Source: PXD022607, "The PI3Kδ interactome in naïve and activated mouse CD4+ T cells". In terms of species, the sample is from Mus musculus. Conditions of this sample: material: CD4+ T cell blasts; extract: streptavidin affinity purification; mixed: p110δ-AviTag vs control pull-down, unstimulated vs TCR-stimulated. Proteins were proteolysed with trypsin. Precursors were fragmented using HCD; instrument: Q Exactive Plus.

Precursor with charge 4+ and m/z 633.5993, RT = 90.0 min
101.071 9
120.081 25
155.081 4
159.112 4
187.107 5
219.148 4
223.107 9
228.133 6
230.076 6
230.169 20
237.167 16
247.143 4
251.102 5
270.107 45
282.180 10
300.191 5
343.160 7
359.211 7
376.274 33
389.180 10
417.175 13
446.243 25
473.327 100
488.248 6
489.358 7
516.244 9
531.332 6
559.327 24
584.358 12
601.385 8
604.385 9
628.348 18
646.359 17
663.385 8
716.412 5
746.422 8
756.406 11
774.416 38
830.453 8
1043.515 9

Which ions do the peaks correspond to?
y1 (376.27), y2 (473.33), y2++ (237.17), y3 (601.39), y4 (716.41), y5 (830.45), b1 (359.21), b2 (446.24), b3 (559.33), b4 (646.36), b5 (774.42), b8 (1043.52), y3-NH3 (584.36), b4-H2O (628.35), b5-H2O (756.41), a3 (531.33), a5 (746.42), int PG (155.08), int SV-CO (159.11), int SV (187.11), int FV-CO (219.15), int LN (228.13), int ND (230.08), int FV (247.14), int PGD (270.11), int VLS-H2O (282.18), int VLS (300.19), int LND (343.16), int PGDF (417.18), int PGDFV (516.24), immonium Q (101.07), immonium F (120.08), whole tag (230.17)

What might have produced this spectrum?
[TMT6plex]-ESLSQPGDFVLSVLNDQPK[TMT6plex]
Probability: 99%
Alternatives: n/a

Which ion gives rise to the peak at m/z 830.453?
mz=830.453; ion=y5; description=the last 5 residues (NDQPK), charge 1+

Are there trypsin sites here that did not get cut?
No missed sites.

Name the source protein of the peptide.
Tyrosine-protein phosphatase non-receptor type 6 (Ptpn6, P29351), residues 137 to 155.